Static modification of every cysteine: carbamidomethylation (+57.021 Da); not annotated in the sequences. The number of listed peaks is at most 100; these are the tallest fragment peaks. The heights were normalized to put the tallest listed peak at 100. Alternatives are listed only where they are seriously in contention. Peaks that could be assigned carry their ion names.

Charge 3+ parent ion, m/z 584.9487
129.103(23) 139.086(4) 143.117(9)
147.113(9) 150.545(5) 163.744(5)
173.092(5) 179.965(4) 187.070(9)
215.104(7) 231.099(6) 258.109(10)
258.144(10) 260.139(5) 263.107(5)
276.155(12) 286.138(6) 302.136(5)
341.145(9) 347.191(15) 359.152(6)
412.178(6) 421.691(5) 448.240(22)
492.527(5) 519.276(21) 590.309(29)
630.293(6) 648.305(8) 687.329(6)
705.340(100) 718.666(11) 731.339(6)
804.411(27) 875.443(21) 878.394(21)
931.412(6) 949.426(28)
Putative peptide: no reliable match
Observed mass: 1751.824 Da

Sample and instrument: Source organism: Plasmodium berghei anka. The sample: strain: ANKA; extract: immunoprecipitation (on-bead digest). Instrument = Q Exactive HF.